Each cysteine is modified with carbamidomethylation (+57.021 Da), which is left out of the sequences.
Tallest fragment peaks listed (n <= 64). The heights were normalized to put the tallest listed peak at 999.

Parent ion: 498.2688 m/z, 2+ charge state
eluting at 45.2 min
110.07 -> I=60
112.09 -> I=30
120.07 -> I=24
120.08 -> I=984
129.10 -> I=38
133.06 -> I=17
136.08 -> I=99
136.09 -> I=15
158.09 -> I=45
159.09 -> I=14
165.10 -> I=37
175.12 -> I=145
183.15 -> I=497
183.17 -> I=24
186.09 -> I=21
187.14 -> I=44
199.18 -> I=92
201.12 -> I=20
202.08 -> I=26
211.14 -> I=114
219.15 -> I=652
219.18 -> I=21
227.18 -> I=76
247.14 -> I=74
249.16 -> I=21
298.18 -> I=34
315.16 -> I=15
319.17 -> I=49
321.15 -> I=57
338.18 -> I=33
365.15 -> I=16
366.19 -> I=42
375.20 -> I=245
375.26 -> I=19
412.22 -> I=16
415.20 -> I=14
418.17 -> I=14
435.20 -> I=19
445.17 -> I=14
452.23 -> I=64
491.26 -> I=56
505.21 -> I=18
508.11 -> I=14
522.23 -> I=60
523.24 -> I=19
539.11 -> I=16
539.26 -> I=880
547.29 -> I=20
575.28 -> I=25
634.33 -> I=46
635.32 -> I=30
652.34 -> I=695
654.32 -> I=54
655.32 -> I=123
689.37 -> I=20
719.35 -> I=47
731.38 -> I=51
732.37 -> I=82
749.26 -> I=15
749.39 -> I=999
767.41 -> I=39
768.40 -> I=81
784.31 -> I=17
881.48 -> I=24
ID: FVPLSNYR
Probability: 99%
Alternative assignments: none in contention
Modifications: none | Molecular formula: C47H70N12O12 | Theoretical neutral mass: 994.5236 Da | Mass error: -0.6 ppm | Explained intensity: 83% | Bonds covered: 6 of 7 | Protein: Napsin-A (NAPSA, O96009) | Residues: 67-74 | Protein's organism: Homo sapiens | Specificity: one end was not made by the enzyme | Residues whose order the peaks leave open: F1-V2
Interpreted peaks:
110.07 -> I=60 <?>
112.09 -> I=30 <immonium R-NH3>
120.07 -> I=24 <?>
120.08 -> I=984 <immonium F>
129.10 -> I=38 <?>
133.06 -> I=17 <?>
136.08 -> I=99 <immonium Y>
136.09 -> I=15 <?>
158.09 -> I=45 <y1-NH3>
159.09 -> I=14 <?>
165.10 -> I=37 <?>
175.12 -> I=145 <y1>
183.15 -> I=497 <int(PL-CO)>
183.17 -> I=24 <?>
186.09 -> I=21 <?>
187.14 -> I=44 <?>
199.18 -> I=92 <?>
201.12 -> I=20 <int(LS)>
202.08 -> I=26 <int(SN)>
211.14 -> I=114 <int(PL)>
219.15 -> I=652 <a2>
219.18 -> I=21 <?>
227.18 -> I=76 <?>
247.14 -> I=74 <b2>
249.16 -> I=21 <?>
298.18 -> I=34 <int(PLS)>
315.16 -> I=15 <int(LSN)>
319.17 -> I=49 <?>
321.15 -> I=57 <y2-NH3>
338.18 -> I=33 <y2>
365.15 -> I=16 <int(SNY)>
366.19 -> I=42 <y6-H2O++>
375.20 -> I=245 <y6++>
375.26 -> I=19 <?>
412.22 -> I=16 <int(PLSN)>
415.20 -> I=14 <?>
418.17 -> I=14 <?>
435.20 -> I=19 <y3-NH3>
445.17 -> I=14 <?>
452.23 -> I=64 <y3>
491.26 -> I=56 <?>
505.21 -> I=18 <?>
508.11 -> I=14 <?>
522.23 -> I=60 <y4-NH3>
523.24 -> I=19 <?>
539.11 -> I=16 <?>
539.26 -> I=880 <y4>
547.29 -> I=20 <?>
575.28 -> I=25 <?>
634.33 -> I=46 <y5-H2O>
635.32 -> I=30 <?>
652.34 -> I=695 <y5>
654.32 -> I=54 <?>
655.32 -> I=123 <?>
689.37 -> I=20 <?>
719.35 -> I=47 <?>
731.38 -> I=51 <y6-H2O>
732.37 -> I=82 <y6-NH3>
749.26 -> I=15 <?>
749.39 -> I=999 <y6>
767.41 -> I=39 <?>
768.40 -> I=81 <?>
784.31 -> I=17 <?>
881.48 -> I=24 <?>

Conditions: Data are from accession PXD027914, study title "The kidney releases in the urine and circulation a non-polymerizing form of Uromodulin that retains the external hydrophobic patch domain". The sample was taken from Homo sapiens. Conditions of this sample: material: urine; method: Orbitrap Exploris 480, FAIMS 3 compensation voltages, 180 min gradient. Peptides were produced with trypsin as the protease. Fragmentation technique: HCD.